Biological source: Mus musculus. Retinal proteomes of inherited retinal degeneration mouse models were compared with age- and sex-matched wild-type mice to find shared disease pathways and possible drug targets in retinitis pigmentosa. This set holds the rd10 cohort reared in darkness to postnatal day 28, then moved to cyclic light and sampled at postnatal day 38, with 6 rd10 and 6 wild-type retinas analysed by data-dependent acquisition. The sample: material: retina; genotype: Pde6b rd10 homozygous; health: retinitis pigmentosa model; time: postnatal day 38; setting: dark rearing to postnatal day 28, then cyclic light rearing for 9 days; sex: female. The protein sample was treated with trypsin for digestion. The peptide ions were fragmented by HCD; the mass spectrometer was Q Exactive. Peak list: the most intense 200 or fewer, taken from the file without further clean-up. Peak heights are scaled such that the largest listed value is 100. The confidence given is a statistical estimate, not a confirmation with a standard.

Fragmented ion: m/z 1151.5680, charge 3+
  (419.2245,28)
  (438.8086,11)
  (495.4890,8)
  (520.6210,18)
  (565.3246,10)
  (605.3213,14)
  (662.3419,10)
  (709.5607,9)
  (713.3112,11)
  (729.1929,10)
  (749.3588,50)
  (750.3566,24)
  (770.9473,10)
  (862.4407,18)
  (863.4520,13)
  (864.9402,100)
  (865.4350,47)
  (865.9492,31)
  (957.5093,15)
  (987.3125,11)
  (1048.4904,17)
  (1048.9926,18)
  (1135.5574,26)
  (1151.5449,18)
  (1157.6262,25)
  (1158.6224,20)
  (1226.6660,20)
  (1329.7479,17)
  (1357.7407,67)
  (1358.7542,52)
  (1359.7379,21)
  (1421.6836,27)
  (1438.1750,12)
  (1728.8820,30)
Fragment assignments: y4 (419.2245); y7 +SGW (749.3588); y8 +I (862.4407); y10 +C[Carbamidomethyl]L (1135.5574); y13 +GTQ (1421.6836); b10 (957.5093); b12 +SI (1157.6262); b14 +SL (1357.7407); a14 (1329.7479); y7 13C (750.3566); b12 13C (1158.6224); b14 13C (1358.7542)
Leading candidate: SAASLNSRVASISLPTSC[Carbamidomethyl]ASAGTQC[Carbamidomethyl]LISGWGNTK [possible, 60%]; alternatively something else [possible, 40%]